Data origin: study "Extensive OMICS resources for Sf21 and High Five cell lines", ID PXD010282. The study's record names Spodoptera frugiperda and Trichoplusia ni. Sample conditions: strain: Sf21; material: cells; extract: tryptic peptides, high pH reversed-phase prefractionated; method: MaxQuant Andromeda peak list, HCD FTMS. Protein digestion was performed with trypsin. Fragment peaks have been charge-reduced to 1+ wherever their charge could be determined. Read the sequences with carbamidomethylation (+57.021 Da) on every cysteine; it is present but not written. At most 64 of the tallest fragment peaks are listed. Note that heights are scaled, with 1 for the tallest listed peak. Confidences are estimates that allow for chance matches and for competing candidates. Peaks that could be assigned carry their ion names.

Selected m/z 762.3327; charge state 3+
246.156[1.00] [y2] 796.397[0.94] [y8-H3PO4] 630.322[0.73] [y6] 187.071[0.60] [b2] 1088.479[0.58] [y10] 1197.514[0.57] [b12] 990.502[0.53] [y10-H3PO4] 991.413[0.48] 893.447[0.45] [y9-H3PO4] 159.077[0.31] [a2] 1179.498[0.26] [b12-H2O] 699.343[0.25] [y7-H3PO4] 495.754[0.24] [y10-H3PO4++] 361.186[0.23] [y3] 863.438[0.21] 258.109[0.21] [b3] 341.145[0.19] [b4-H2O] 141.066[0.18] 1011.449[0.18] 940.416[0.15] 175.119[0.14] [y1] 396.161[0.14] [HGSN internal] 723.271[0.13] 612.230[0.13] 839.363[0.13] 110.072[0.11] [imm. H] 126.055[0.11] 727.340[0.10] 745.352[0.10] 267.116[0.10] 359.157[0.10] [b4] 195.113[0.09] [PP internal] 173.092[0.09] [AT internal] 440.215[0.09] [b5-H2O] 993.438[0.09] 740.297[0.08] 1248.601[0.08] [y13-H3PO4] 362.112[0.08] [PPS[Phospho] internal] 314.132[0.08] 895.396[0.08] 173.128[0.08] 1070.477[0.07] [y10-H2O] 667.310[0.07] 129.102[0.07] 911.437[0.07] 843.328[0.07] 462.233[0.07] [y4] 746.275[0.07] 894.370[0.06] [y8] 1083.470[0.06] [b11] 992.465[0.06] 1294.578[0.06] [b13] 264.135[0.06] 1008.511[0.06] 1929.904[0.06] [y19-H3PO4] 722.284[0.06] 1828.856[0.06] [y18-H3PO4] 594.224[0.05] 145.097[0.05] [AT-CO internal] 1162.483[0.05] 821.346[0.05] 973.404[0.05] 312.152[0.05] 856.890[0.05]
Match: GEATVQSEHGSNPPPS[Phospho]PATDAR
Confidence: 0.99
Elemental formula: C90H142N29O39P
Monoisotopic mass: 2283.9757 Da
Share of listed intensity explained: 72%
Backbone bonds with an ion: 12 of 21
From protein: Phosphorylated adapter RNA export protein (LOC118266019, A0A2H1VB50)
Residues: 328-349
Observed mass: 2283.976 Da